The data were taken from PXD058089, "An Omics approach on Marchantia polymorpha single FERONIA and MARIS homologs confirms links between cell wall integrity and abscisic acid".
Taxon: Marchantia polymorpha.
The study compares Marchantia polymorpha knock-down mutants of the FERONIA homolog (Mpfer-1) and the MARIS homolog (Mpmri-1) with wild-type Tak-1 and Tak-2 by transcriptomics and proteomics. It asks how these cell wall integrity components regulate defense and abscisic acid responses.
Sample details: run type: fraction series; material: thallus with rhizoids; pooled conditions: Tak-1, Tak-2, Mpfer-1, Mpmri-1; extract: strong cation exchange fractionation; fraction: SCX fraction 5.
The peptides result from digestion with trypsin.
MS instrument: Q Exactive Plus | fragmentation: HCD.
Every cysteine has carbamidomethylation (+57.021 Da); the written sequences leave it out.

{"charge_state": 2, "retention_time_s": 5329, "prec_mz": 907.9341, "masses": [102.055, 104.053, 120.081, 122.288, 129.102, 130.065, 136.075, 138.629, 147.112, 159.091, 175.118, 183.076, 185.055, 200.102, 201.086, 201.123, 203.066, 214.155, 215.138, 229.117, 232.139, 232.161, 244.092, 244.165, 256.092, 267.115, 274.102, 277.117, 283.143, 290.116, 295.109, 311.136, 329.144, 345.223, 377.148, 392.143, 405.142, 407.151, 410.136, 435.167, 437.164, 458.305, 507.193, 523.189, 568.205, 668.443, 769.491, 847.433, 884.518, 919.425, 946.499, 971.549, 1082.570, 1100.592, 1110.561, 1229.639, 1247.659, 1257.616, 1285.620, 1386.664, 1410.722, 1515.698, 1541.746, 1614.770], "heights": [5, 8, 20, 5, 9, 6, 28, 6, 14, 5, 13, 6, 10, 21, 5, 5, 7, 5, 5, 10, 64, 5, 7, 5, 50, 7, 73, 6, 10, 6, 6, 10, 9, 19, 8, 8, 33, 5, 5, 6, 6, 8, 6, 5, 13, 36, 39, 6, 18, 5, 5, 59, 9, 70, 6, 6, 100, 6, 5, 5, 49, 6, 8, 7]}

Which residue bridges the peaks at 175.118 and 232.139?
The step is 57.021; glycine (G) has residue mass 57.021 and matches it.

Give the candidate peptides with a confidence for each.
DSAMYFESDTPLLIGR (high, 99%)

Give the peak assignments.
1247.659 -> y11, 274.102 -> b3, 1100.592 -> y10, 232.139 -> y2, 971.549 -> y9, 256.092 -> b3-H2O, 1410.722 -> y12, 769.491 -> y7, 668.443 -> y6, 405.142 -> b4, 136.075 -> immonium Y, 120.081 -> immonium F, 345.223 -> y3, 884.518 -> y8, 175.118 -> y1, 568.205 -> b5, 185.055 -> b2-H2O, 283.143 -> internal-YF-CO, 311.136 -> internal-YF, 104.053 -> immonium M, 458.305 -> y4, 377.148 -> a4, 267.115 -> internal-MY-CO, 203.066 -> b2, 277.117 -> internal-FE, 290.116 -> internal-SAM, 295.109 -> internal-MY, 1229.639 -> y11-H2O, 102.055 -> immonium E

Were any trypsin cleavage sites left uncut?
No missed cleavages.

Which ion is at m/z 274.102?
m/z 274.102 is due to b3, that is, the first 3 residues (DSA), charge 1+.